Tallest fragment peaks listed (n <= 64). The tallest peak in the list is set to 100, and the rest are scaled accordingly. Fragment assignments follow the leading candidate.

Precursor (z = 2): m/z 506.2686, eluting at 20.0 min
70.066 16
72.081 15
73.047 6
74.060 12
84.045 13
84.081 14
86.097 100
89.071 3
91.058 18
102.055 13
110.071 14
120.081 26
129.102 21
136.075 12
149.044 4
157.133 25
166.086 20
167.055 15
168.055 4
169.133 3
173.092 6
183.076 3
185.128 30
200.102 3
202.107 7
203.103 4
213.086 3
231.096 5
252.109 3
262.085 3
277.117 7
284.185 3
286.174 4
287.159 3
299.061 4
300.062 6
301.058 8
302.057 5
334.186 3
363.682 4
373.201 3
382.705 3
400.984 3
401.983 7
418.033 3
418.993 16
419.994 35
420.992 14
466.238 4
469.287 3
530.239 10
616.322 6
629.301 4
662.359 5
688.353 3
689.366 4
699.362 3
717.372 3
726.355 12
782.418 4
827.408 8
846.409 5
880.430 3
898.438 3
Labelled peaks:
immonium L/I 86.097
b2 185.128
a2 157.133
immonium P 70.066
immonium V 72.081
immonium H 110.071
y6 726.355
immonium T 74.060
y4 530.239
y7 827.408
y6-CH4SO 662.359
y6²⁺ 363.682
y4-CH4SO 466.238
b3 286.174
y5 629.301
y8 898.438
PVH internal 334.186
b8 880.430
Plausible peptides: {"IATPVHNM[+15.9949]L": 0.99}
Molecular formula: C44H74N12O13S
Error: +0.7 ppm
Bonds covered: 6 of 8
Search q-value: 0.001
From protein: Rho guanine nucleotide exchange factor 10 (ARHGEF10, O15013)
Precursor neutral mass: 1010.523 Da
Order not fixed by the main ion series: H6-M8

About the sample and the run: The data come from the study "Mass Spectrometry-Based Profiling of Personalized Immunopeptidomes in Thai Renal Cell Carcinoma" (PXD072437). Sample source (organism): Homo sapiens. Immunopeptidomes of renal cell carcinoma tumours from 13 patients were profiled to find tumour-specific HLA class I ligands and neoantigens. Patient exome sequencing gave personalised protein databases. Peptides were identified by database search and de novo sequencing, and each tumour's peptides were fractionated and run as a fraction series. Experimental condition: material: kidney tumour tissue; clinical group: renal cell carcinoma; extract: HLA class I immunopeptides (W6/32 immunoprecipitation); fraction: 3. Prep note: protease digestion skipped. Instrument used: Q Exactive HF.